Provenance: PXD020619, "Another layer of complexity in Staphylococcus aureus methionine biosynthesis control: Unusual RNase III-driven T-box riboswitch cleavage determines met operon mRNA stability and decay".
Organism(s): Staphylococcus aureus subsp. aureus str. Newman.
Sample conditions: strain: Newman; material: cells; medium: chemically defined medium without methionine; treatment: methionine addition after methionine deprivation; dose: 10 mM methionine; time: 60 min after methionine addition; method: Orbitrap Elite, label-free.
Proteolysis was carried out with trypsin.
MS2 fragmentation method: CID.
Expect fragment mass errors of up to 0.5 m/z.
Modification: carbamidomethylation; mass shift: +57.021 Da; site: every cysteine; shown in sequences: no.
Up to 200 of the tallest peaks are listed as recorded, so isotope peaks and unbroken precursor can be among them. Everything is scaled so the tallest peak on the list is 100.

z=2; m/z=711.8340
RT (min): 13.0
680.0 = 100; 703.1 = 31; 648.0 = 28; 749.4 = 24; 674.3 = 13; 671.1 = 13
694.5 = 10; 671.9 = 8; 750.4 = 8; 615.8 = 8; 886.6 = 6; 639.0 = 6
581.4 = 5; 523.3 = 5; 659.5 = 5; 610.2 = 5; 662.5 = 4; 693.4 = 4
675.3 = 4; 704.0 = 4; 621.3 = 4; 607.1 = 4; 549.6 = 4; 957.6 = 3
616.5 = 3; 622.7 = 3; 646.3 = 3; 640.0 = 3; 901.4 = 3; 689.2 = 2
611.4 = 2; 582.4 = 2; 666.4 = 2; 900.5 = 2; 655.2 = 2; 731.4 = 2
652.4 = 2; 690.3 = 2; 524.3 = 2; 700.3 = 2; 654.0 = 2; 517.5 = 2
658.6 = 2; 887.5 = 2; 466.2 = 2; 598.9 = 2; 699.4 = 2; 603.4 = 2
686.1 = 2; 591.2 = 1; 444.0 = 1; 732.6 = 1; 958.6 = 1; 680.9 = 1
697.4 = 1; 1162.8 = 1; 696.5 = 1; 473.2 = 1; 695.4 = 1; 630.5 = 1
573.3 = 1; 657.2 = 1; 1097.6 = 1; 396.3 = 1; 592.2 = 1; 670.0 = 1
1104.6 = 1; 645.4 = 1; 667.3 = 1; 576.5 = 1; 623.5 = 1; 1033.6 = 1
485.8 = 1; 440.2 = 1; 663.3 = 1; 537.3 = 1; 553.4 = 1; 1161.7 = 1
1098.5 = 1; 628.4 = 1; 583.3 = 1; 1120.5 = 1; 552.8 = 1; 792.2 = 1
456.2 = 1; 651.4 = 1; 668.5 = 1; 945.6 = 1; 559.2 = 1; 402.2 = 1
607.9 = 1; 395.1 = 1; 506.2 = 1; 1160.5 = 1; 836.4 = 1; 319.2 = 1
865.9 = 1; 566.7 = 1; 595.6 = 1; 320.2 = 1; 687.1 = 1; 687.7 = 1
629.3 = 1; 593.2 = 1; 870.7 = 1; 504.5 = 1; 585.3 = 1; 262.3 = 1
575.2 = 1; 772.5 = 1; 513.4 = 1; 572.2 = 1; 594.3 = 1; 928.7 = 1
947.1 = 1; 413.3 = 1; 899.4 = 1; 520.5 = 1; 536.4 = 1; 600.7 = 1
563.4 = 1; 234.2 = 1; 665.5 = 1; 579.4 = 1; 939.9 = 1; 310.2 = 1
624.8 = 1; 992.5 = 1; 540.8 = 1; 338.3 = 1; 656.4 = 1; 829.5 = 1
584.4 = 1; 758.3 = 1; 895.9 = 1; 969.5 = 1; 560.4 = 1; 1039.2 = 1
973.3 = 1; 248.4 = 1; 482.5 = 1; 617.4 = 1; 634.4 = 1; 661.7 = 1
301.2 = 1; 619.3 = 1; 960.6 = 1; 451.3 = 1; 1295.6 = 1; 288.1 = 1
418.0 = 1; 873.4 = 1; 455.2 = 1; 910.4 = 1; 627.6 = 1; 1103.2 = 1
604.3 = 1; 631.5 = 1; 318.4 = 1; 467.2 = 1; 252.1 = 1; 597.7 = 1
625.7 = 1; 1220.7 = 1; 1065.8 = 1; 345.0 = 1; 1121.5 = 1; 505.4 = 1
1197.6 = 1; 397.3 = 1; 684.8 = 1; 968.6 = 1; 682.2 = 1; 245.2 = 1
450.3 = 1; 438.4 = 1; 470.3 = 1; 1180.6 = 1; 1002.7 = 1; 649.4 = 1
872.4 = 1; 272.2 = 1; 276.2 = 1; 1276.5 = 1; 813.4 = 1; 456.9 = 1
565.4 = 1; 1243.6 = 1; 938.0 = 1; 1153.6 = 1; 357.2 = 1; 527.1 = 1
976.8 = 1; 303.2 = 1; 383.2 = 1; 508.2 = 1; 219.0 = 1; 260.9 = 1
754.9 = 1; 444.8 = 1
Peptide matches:
- NFGM[Oxidation]AHPEGYRK, probability 80%
- NFGMSHPEGYRK, probability 20%
The evidence is split between these peptides.
Precursor neutral mass: 1421.653 Da
Peak assignments (first sequence):
- 703.1: p-H2O 2+
- 749.4: y6
- 674.3: b6
- 750.4: y6 isotope
- 886.6: y7
- 581.4: y10 2+
- 523.3: y4
- 675.3: b6 isotope
- 524.3: y4 isotope
- 887.5: y7 isotope